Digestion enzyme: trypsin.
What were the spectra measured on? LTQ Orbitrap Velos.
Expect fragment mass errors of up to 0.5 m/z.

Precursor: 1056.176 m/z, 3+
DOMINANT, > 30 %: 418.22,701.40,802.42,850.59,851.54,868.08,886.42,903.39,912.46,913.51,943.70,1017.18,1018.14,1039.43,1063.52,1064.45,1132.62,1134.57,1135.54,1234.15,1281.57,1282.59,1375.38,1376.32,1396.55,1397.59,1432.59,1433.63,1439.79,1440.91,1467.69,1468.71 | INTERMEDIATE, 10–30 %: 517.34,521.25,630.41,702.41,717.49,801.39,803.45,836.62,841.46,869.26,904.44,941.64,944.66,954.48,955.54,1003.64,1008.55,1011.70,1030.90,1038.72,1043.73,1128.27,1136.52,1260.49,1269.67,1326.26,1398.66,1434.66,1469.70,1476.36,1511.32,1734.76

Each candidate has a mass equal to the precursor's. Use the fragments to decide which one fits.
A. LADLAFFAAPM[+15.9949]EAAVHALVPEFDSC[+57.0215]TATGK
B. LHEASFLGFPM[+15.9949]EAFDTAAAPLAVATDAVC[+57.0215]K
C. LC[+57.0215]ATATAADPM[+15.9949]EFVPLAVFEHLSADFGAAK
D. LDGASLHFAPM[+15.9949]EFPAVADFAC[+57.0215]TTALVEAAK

Answer: D
b and y ions matched in the spectrum: 4 for A, 2 for B, 4 for C and 27 for D.

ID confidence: 99%
Fragment annotation:
418.22 → y4
517.34 → y5
630.41 → y6
701.40 → y7
802.42 → y8
903.39 → y9
1063.52 → y10
1134.57 → y11
1281.57 → y12
1396.55 → y13
1467.69 → y14
1734.76 → y17
868.08 → y17(2+)
941.64 → y18(2+)
1128.27 → y21(2+)
912.46 → b9
1432.59 → b13
850.59 → b16(2+)
943.70 → b18(2+)
1017.18 → b19(2+)
1132.62 → b21(2+)
1375.38 → b26(2+)
1439.79 → b27(2+)
1043.73 → b20-18(2+)
841.46 → b8 or b16-18(2+)
886.42 → b17(2+) or y9-17
803.45 → y8 isotope
904.44 → y9 isotope
913.51 → b9 isotope
1064.45 → y10 isotope
1135.54 → y11 isotope
1282.59 → y12 isotope
1397.59 → y13 isotope
1433.63 → b13 isotope
1468.71 → y14 isotope